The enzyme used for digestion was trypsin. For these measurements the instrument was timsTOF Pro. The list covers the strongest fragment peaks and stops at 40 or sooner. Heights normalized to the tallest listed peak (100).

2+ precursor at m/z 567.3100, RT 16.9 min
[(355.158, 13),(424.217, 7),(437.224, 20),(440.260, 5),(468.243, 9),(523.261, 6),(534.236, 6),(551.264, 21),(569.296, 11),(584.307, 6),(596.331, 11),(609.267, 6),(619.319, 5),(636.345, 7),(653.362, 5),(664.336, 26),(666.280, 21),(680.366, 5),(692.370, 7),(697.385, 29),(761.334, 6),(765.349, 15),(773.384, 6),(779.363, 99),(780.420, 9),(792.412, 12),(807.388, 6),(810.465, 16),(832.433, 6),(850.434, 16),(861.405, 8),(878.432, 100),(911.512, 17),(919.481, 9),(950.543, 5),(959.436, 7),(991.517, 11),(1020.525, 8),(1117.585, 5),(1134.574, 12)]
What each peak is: 697.39 (b6+); 911.51 (b8+); 810.47 (b7+); 919.48 (y8+); 1020.53 (y9+); 773.38 (y7-H2O+)
Assignment: LTKPEQLTGF (99%)
Elemental formula: C52H84N12O16
Theoretical neutral mass: 1132.6128 Da
Precursor error: -6.5 ppm
Backbone bonds with an ion: 5 of 9
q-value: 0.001
Specificity: one end was not made by the enzyme
Order not fixed by the main ion series: K3-Q6, G9-F10